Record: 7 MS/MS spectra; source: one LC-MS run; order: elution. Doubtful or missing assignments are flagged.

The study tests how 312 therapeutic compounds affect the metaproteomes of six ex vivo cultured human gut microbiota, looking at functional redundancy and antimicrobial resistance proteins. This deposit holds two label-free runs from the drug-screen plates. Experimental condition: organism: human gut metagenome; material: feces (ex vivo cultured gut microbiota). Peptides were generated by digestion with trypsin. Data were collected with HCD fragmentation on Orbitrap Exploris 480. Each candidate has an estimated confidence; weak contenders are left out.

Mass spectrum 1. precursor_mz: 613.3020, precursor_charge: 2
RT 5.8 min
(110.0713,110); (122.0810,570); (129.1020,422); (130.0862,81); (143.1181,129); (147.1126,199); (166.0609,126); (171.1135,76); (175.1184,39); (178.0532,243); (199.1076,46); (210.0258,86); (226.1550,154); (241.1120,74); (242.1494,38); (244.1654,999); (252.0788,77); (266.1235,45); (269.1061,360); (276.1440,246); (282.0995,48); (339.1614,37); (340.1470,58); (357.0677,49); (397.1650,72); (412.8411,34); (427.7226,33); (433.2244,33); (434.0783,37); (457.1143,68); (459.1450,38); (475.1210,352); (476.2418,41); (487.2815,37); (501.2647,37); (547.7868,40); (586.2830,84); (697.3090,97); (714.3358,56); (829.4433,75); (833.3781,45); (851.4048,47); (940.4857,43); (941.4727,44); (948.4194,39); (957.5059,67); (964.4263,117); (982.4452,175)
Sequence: MHQNLDKDPK - 0.90
Elemental formula: C51H84N16O17S
Intensity explained: 51%
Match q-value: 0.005
Measured neutral mass: 1224.589 Da
Order taken from the database: N4-D6, K7-D8
Fragment matches:
(110.0713,110) <Imm-H>; (122.0810,570) <unknown>; (129.1020,422) <y1-H2O>; (130.0862,81) <y1-NH3>; (143.1181,129) <unknown>; (147.1126,199) <y1>; (166.0609,126) <unknown>; (171.1135,76) <unknown>; (175.1184,39) <unknown>; (178.0532,243) <unknown>; (199.1076,46) <unknown>; (210.0258,86) <unknown>; (226.1550,154) <y2-H2O>; (241.1120,74) <a2>; (242.1494,38) <unknown>; (244.1654,999) <y2>; (252.0788,77) <unknown>; (266.1235,45) <int HQ>; (269.1061,360) <b2>; (276.1440,246) <unknown>; (282.0995,48) <unknown>; (339.1614,37) <unknown>; (340.1470,58) <unknown>; (357.0677,49) <unknown>; (397.1650,72) <b3>; (412.8411,34) <unknown>; (427.7226,33) <unknown>; (433.2244,33) <unknown>; (434.0783,37) <unknown>; (457.1143,68) <unknown>; (459.1450,38) <unknown>; (475.1210,352) <unknown>; (476.2418,41) <unknown>; (487.2815,37) <y4>; (501.2647,37) <unknown>; (547.7868,40) <y9²⁺>; (586.2830,84) <unknown>; (697.3090,97) <unknown>; (714.3358,56) <unknown>; (829.4433,75) <y7>; (833.3781,45) <unknown>; (851.4048,47) <unknown>; (940.4857,43) <y8-NH3>; (941.4727,44) <unknown>; (948.4194,39) <unknown>; (957.5059,67) <y8>; (964.4263,117) <b8-H2O>; (982.4452,175) <b8>

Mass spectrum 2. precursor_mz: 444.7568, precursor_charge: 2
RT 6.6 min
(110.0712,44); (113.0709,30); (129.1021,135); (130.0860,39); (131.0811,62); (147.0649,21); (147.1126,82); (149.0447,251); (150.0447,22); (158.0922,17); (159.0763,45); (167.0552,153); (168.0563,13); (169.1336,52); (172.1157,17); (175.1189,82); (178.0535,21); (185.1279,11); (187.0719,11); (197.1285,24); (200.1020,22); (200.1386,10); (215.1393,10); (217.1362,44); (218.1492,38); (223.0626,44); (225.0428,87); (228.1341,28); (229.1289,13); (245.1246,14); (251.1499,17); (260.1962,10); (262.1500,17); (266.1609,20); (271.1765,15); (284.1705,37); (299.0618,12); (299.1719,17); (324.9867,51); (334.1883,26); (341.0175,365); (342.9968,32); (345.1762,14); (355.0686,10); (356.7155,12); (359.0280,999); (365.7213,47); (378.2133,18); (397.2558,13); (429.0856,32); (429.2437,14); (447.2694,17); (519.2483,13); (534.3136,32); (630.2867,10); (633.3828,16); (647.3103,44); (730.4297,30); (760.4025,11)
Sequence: GTPVHIHK - 0.90
Elemental formula: C40H65N13O10
Intensity explained: 19%
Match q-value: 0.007
Measured neutral mass: 887.499 Da
Order taken from the database: G1-T2
Fragment matches:
(110.0712,44) <Imm-H>; (113.0709,30) <unknown>; (129.1021,135) <y1-H2O>; (130.0860,39) <y1-NH3>; (131.0811,62) <a2>; (147.0649,21) <unknown>; (147.1126,82) <y1>; (149.0447,251) <unknown>; (150.0447,22) <unknown>; (158.0922,17) <unknown>; (159.0763,45) <b2>; (167.0552,153) <unknown>; (168.0563,13) <unknown>; (169.1336,52) <unknown>; (172.1157,17) <unknown>; (175.1189,82) <unknown>; (178.0535,21) <unknown>; (185.1279,11) <unknown>; (187.0719,11) <unknown>; (197.1285,24) <unknown>; (200.1020,22) <unknown>; (200.1386,10) <unknown>; (215.1393,10) <unknown>; (217.1362,44) <unknown>; (218.1492,38) <unknown>; (223.0626,44) <unknown>; (225.0428,87) <unknown>; (228.1341,28) <a3>; (229.1289,13) <unknown>; (245.1246,14) <unknown>; (251.1499,17) <unknown>; (260.1962,10) <unknown>; (262.1500,17) <unknown>; (266.1609,20) <y2-H2O>; (271.1765,15) <unknown>; (284.1705,37) <y2>; (299.0618,12) <unknown>; (299.1719,17) <unknown>; (324.9867,51) <unknown>; (334.1883,26) <unknown>; (341.0175,365) <unknown>; (342.9968,32) <unknown>; (345.1762,14) <unknown>; (355.0686,10) <unknown>; (356.7155,12) <unknown>; (359.0280,999) <unknown>; (365.7213,47) <y6²⁺>; (378.2133,18) <unknown>; (397.2558,13) <y3>; (429.0856,32) <unknown>; (429.2437,14) <unknown>; (447.2694,17) <unknown>; (519.2483,13) <unknown>; (534.3136,32) <y4>; (630.2867,10) <unknown>; (633.3828,16) <y5>; (647.3103,44) <unknown>; (730.4297,30) <y6>; (760.4025,11) <unknown>

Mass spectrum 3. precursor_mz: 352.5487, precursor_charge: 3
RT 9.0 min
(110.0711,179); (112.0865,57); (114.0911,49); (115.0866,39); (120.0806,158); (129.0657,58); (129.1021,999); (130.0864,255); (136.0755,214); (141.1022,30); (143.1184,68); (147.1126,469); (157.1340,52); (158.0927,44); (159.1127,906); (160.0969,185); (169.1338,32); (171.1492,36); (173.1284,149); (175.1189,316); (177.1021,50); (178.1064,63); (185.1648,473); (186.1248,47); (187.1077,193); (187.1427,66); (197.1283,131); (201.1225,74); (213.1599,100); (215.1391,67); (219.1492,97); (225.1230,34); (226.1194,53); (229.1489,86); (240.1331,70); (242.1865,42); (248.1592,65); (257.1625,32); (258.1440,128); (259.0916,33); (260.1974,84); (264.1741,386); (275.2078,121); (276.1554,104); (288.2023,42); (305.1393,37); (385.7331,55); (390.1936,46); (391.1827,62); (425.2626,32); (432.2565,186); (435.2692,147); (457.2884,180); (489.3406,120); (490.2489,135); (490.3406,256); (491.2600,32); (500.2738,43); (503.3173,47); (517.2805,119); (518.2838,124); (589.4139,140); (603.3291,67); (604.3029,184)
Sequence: SVVKDPVRR - 0.45
Measured neutral mass: 1054.624 Da
Fragment matches:
(110.0711,179) <unknown>; (112.0865,57) <Imm-R-NH3>; (114.0911,49) <unknown>; (115.0866,39) <unknown>; (120.0806,158) <unknown>; (129.0657,58) <unknown>; (129.1021,999) <unknown>; (130.0864,255) <unknown>; (136.0755,214) <unknown>; (141.1022,30) <unknown>; (143.1184,68) <unknown>; (147.1126,469) <unknown>; (157.1340,52) <unknown>; (158.0927,44) <y1-NH3>; (159.1127,906) <a2>; (160.0969,185) <unknown>; (169.1338,32) <unknown>; (171.1492,36) <unknown>; (173.1284,149) <unknown>; (175.1189,316) <y1>; (177.1021,50) <unknown>; (178.1064,63) <unknown>; (185.1648,473) <unknown>; (186.1248,47) <unknown>; (187.1077,193) <b2>; (187.1427,66) <unknown>; (197.1283,131) <unknown>; (201.1225,74) <unknown>; (213.1599,100) <unknown>; (215.1391,67) <unknown>; (219.1492,97) <unknown>; (225.1230,34) <unknown>; (226.1194,53) <unknown>; (229.1489,86) <unknown>; (240.1331,70) <unknown>; (242.1865,42) <unknown>; (248.1592,65) <unknown>; (257.1625,32) <unknown>; (258.1440,128) <unknown>; (259.0916,33) <unknown>; (260.1974,84) <unknown>; (264.1741,386) <y4²⁺>; (275.2078,121) <unknown>; (276.1554,104) <unknown>; (288.2023,42) <unknown>; (305.1393,37) <unknown>; (385.7331,55) <y6²⁺>; (390.1936,46) <unknown>; (391.1827,62) <unknown>; (425.2626,32) <unknown>; (432.2565,186) <b8-H2O²⁺>; (435.2692,147) <y7²⁺>; (457.2884,180) <unknown>; (489.3406,120) <unknown>; (490.2489,135) <unknown>; (490.3406,256) <unknown>; (491.2600,32) <unknown>; (500.2738,43) <unknown>; (503.3173,47) <unknown>; (517.2805,119) <unknown>; (518.2838,124) <unknown>; (589.4139,140) <unknown>; (603.3291,67) <unknown>; (604.3029,184) <unknown>

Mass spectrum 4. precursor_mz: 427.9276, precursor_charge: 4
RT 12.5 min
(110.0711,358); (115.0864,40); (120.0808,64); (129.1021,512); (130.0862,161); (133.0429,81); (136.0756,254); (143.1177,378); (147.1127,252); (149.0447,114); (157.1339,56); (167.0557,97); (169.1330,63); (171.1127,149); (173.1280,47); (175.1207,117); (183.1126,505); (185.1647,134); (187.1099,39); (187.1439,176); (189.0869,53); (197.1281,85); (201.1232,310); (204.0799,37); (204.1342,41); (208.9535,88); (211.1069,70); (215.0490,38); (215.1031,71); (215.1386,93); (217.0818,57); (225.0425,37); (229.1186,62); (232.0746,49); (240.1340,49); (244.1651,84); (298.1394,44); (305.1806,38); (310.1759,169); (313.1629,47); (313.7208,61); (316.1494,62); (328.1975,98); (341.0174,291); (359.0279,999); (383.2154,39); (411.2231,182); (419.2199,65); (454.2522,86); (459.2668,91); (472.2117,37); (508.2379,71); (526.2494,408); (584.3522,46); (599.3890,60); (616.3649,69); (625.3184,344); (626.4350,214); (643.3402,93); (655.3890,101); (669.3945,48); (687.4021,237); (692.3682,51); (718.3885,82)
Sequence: not identified
Measured neutral mass: 1707.681 Da

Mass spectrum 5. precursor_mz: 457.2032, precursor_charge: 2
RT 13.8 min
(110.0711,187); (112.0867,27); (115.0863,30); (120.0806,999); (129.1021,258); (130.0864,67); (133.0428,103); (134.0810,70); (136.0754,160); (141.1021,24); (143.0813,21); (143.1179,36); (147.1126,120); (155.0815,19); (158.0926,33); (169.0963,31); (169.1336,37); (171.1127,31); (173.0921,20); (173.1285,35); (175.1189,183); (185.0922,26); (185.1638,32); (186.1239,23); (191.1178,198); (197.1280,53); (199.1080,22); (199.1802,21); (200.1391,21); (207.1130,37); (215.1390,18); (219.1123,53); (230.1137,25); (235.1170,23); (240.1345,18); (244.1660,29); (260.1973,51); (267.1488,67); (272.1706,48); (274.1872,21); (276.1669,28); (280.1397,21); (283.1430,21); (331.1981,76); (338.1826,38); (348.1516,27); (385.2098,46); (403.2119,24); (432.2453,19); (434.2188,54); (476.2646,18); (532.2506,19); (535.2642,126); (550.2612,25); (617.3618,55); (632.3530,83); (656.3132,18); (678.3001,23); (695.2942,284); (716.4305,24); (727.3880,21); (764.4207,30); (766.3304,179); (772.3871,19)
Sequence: FAC[Carbamidomethyl]TC[Carbamidomethyl]VR - 0.95
Elemental formula: C37H60N12O11S2
Intensity explained: 50%
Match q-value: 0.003
Measured neutral mass: 912.392 Da
Order taken from the database: none
Fragment matches:
(110.0711,187) <unknown>; (112.0867,27) <Imm-R-NH3>; (115.0863,30) <unknown>; (120.0806,999) <Imm-F>; (129.1021,258) <unknown>; (130.0864,67) <unknown>; (133.0428,103) <Imm-C(cam)>; (134.0810,70) <unknown>; (136.0754,160) <unknown>; (141.1021,24) <unknown>; (143.0813,21) <unknown>; (143.1179,36) <unknown>; (147.1126,120) <unknown>; (155.0815,19) <unknown>; (158.0926,33) <y1-NH3>; (169.0963,31) <unknown>; (169.1336,37) <unknown>; (171.1127,31) <unknown>; (173.0921,20) <unknown>; (173.1285,35) <unknown>; (175.1189,183) <y1>; (185.0922,26) <unknown>; (185.1638,32) <unknown>; (186.1239,23) <unknown>; (191.1178,198) <a2>; (197.1280,53) <unknown>; (199.1080,22) <unknown>; (199.1802,21) <unknown>; (200.1391,21) <unknown>; (207.1130,37) <unknown>; (215.1390,18) <unknown>; (219.1123,53) <b2>; (230.1137,25) <unknown>; (235.1170,23) <unknown>; (240.1345,18) <unknown>; (244.1660,29) <unknown>; (260.1973,51) <unknown>; (267.1488,67) <unknown>; (272.1706,48) <unknown>; (274.1872,21) <y2>; (276.1669,28) <unknown>; (280.1397,21) <unknown>; (283.1430,21) <unknown>; (331.1981,76) <unknown>; (338.1826,38) <unknown>; (348.1516,27) <y5²⁺>; (385.2098,46) <unknown>; (403.2119,24) <unknown>; (432.2453,19) <unknown>; (434.2188,54) <y3>; (476.2646,18) <unknown>; (532.2506,19) <unknown>; (535.2642,126) <y4>; (550.2612,25) <unknown>; (617.3618,55) <unknown>; (632.3530,83) <unknown>; (656.3132,18) <unknown>; (678.3001,23) <unknown>; (695.2942,284) <y5>; (716.4305,24) <unknown>; (727.3880,21) <unknown>; (764.4207,30) <unknown>; (766.3304,179) <y6>; (772.3871,19) <unknown>

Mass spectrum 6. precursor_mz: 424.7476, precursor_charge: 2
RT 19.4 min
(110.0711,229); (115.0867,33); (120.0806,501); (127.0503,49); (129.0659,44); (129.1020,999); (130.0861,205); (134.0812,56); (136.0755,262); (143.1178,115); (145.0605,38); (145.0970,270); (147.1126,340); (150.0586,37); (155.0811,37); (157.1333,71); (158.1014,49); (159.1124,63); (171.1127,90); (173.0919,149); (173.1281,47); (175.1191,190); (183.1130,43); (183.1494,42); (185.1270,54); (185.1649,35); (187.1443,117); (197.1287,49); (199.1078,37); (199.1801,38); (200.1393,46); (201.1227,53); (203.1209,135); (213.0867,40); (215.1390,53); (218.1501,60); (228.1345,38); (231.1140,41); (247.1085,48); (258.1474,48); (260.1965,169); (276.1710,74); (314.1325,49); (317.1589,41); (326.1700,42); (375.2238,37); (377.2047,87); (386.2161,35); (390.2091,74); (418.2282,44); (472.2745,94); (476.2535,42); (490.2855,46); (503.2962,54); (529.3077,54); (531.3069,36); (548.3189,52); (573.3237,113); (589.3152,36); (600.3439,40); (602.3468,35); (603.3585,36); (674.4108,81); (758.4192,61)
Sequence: FKTPDLK - 0.75
Measured neutral mass: 847.481 Da
Fragment matches:
(110.0711,229) <unknown>; (115.0867,33) <unknown>; (120.0806,501) <Imm-F>; (127.0503,49) <unknown>; (129.0659,44) <unknown>; (129.1020,999) <y1-H2O>; (130.0861,205) <y1-NH3>; (134.0812,56) <unknown>; (136.0755,262) <unknown>; (143.1178,115) <unknown>; (145.0605,38) <unknown>; (145.0970,270) <unknown>; (147.1126,340) <y1>; (150.0586,37) <unknown>; (155.0811,37) <unknown>; (157.1333,71) <unknown>; (158.1014,49) <unknown>; (159.1124,63) <unknown>; (171.1127,90) <unknown>; (173.0919,149) <unknown>; (173.1281,47) <unknown>; (175.1191,190) <unknown>; (183.1130,43) <unknown>; (183.1494,42) <unknown>; (185.1270,54) <unknown>; (185.1649,35) <unknown>; (187.1443,117) <unknown>; (197.1287,49) <unknown>; (199.1078,37) <unknown>; (199.1801,38) <unknown>; (200.1393,46) <unknown>; (201.1227,53) <unknown>; (203.1209,135) <unknown>; (213.0867,40) <unknown>; (215.1390,53) <unknown>; (218.1501,60) <unknown>; (228.1345,38) <unknown>; (231.1140,41) <unknown>; (247.1085,48) <unknown>; (258.1474,48) <unknown>; (260.1965,169) <y2>; (276.1710,74) <b2>; (314.1325,49) <int TPD>; (317.1589,41) <unknown>; (326.1700,42) <int PDL>; (375.2238,37) <y3>; (377.2047,87) <unknown>; (386.2161,35) <unknown>; (390.2091,74) <unknown>; (418.2282,44) <unknown>; (472.2745,94) <y4>; (476.2535,42) <unknown>; (490.2855,46) <unknown>; (503.2962,54) <unknown>; (529.3077,54) <unknown>; (531.3069,36) <unknown>; (548.3189,52) <unknown>; (573.3237,113) <y5>; (589.3152,36) <unknown>; (600.3439,40) <unknown>; (602.3468,35) <unknown>; (603.3585,36) <unknown>; (674.4108,81) <unknown>; (758.4192,61) <unknown>

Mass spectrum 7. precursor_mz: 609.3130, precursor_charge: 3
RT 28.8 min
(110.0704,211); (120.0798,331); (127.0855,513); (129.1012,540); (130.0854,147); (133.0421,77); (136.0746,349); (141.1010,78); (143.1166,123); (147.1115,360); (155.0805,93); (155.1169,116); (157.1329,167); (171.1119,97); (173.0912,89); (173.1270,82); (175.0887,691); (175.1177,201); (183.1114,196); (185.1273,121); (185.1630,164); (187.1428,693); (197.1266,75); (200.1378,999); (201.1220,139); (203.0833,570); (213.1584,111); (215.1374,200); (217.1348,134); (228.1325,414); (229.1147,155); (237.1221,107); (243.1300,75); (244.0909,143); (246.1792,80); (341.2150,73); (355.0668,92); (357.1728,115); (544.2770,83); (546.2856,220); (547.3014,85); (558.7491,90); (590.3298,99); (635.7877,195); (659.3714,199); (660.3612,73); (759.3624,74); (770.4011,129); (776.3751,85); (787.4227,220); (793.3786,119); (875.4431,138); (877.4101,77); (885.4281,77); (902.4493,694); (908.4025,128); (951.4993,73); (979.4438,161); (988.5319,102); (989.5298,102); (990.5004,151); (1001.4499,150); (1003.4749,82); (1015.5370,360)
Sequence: no reliable match
Measured neutral mass: 1824.917 Da